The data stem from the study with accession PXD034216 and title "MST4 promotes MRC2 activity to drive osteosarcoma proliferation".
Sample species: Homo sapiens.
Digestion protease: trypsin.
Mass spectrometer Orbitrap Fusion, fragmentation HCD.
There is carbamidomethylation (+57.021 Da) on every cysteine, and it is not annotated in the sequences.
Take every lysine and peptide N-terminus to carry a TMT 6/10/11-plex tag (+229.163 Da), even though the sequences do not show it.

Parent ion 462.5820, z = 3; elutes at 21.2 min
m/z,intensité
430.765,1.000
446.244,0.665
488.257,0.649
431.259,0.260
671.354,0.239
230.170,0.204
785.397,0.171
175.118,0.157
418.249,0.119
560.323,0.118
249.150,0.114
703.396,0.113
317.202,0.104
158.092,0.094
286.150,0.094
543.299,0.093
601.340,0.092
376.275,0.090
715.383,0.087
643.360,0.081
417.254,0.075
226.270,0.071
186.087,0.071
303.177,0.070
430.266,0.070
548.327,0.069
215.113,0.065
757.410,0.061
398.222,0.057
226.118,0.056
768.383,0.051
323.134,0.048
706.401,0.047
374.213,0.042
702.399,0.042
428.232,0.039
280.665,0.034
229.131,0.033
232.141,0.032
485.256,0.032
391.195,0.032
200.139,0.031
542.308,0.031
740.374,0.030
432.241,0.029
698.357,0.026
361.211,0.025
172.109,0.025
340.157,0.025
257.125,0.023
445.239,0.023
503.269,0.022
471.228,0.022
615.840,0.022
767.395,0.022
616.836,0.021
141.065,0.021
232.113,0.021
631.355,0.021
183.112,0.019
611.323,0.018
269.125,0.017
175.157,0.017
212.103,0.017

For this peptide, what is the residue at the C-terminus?
R (arginine).

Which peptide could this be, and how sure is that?
1. SEPQNLGGAAGR: very high

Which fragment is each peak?
158.09 -> y1-NH3; 175.12 -> y1; 186.09 -> internal-GGA; 215.11 -> y2-NH3; 226.12 -> internal-PQ; 230.17 -> intact tag; 232.14 -> y2; 257.13 -> internal-GGAA; 286.15 -> y3-NH3; 303.18 -> y3; 317.20 -> b1; 374.21 -> y4; 418.25 -> a2; 428.23 -> b2-H2O; 446.24 -> b2; 471.23 -> y6-NH3; 488.26 -> y6; 543.30 -> b3; 601.34 -> y7; 643.36 -> a4; 671.35 -> b4; 698.36 -> y8-NH3; 715.38 -> y8; 785.40 -> b5

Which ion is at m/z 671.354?
m/z 671.354 is assigned as b4, that is, the first 4 residues (SEPQ), charge 1+.

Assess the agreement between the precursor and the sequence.
From the calculated m/z, 462.5827, an error of -1.4 ppm follows.

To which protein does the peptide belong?
Ras-related protein Rab-5B (RAB5B, P61020), residues 184 to 195.